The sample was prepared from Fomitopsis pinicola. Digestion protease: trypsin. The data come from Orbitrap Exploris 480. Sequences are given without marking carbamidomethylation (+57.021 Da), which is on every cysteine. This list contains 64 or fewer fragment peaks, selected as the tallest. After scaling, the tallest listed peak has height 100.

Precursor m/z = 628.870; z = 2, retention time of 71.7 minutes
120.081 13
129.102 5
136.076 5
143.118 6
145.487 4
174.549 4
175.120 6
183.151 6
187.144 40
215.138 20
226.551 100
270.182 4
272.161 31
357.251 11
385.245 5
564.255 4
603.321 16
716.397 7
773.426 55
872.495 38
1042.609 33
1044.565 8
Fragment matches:
ion	m/z
y1	175.120
y6	603.321
y7	716.397
y8	773.426
y9	872.495
y11	1042.609
b2	215.138
b3	272.161
b4	385.245
a2	187.144
a4	357.251
int. GLV	270.182
Best hit: TLGLVGLGNLGSR - 99%
Formula: C54H97N17O17
Bond coverage: 7 of 12
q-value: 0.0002
Source protein: D-isomer specific 2-hydroxyacid dehydrogenase NAD-binding domain-containing protein (FOMPIDRAFT_51222, S8EL00)
Protein positions: 153-165
Precursor neutral mass: 1255.725 Da